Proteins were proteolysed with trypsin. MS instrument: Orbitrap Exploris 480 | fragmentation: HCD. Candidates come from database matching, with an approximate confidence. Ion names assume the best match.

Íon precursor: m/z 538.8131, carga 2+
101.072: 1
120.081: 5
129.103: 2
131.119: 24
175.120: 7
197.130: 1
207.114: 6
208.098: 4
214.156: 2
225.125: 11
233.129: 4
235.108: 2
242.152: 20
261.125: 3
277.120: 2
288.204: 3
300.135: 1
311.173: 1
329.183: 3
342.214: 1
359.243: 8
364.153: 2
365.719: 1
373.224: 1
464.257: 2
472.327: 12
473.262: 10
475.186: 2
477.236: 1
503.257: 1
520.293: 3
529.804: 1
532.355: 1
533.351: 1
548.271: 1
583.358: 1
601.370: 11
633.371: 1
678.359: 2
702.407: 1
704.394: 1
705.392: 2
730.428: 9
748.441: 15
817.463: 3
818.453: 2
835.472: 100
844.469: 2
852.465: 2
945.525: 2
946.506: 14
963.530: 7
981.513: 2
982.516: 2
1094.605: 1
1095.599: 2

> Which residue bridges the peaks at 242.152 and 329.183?
The residue matching the gap of 87.031 is serine (S), residue mass 87.032.

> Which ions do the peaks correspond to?
175.120 -> y1 | 288.204 -> y2 | 359.243 -> y3 | 472.327 -> y4 | 601.370 -> y5 | 748.441 -> y6 | 835.472 -> y7 | 963.530 -> y8 | 242.152 -> b2 | 329.183 -> b3 | 342.214 -> y3-NH3 | 583.358 -> y5-H2O | 730.428 -> y6-H2O | 365.719 -> y6-H2O^2 | 817.463 -> y7-H2O | 818.453 -> y7-NH3 | 945.525 -> y8-H2O | 946.506 -> y8-NH3 | 473.262 -> y8-H2O^2 | 225.125 -> b2-NH3 | 311.173 -> b3-H2O | 214.156 -> a2 | 529.804 -> parent-H2O^2 | 277.120 -> int(FE) | 364.153 -> int(SFE) | 477.236 -> int(SFEL) | 101.072 -> immonium Q | 120.081 -> immonium F

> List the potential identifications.
  LQSFELALR [99%]
Another precursor seems to contribute: SFNPLFPTR, 2+, precursor 539.79. Ions: 235.108 -> b2 | 373.224 -> y3 | 520.293 -> y4 | 633.371 -> y5 | 844.469 -> y7